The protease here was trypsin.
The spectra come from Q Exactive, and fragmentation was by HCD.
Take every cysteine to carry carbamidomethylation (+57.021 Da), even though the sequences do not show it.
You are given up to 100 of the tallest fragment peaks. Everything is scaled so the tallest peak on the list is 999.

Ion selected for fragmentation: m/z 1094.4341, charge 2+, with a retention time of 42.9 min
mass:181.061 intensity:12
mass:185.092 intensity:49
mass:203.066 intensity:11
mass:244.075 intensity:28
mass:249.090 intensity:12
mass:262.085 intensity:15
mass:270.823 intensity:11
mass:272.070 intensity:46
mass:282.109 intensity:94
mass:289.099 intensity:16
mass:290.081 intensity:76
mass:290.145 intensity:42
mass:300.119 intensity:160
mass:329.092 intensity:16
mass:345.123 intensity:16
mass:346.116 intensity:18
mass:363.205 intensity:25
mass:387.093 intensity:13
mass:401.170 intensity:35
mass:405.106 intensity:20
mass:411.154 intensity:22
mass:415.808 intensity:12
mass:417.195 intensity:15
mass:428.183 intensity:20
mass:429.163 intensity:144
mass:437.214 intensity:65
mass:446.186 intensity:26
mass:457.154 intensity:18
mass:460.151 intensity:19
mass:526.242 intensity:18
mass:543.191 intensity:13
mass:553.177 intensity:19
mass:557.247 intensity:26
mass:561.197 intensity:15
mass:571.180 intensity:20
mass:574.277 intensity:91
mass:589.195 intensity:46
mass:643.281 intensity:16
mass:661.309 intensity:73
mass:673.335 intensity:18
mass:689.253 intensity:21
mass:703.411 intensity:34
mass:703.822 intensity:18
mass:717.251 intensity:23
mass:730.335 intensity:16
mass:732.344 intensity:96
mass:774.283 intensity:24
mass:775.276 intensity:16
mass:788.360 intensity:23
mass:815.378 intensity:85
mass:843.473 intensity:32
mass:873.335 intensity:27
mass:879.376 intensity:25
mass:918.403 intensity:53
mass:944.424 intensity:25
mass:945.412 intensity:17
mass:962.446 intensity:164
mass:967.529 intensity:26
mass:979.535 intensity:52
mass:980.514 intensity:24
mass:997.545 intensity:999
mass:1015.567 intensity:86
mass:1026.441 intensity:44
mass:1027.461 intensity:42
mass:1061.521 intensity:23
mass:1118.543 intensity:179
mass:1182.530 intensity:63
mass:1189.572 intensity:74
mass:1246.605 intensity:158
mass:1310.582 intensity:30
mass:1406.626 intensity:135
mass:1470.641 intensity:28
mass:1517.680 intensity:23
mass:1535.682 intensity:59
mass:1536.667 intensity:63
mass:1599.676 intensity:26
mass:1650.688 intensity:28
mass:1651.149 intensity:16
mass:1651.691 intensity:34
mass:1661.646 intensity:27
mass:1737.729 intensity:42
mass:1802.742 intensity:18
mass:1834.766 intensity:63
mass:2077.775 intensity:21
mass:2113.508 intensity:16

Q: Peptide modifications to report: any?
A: Yes. What should be reported: oxidation on M13.

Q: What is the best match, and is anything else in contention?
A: ECPSDECGAGVFM(+15.99)ASHFDR (99%)

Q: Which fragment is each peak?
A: a2+ at 262.085 | b2-H2O+ at 272.070 | b2+ at 290.081 | y2+ at 290.145 | y3+ at 437.214 | y4-NH3+ at 557.247 | a5+ at 561.197 | b5-H2O+ at 571.180 | y4+ at 574.277 | b5+ at 589.195 | y5+ at 661.309 | y6+ at 732.344 | y7-CH4SO+ at 815.378 | y7+ at 879.376 | y8-CH4SO+ at 962.446 | y8+ at 1026.441 | y9-CH4SO+ at 1061.521 | y10-CH4SO+ at 1118.543 | y10+ at 1182.530 | y11-CH4SO+ at 1189.572 | y12-CH4SO+ at 1246.605 | y12+ at 1310.582 | y13-CH4SO+ at 1406.626 | y13+ at 1470.641 | y14-CH4SO+ at 1535.682 | y14+ at 1599.676 | y16-CH4SO+ at 1737.729

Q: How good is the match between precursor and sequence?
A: Since the calculated m/z is 1094.4301, the error works out to +3.7 ppm.

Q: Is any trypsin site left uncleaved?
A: None were missed.

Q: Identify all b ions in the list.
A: b2 and b5.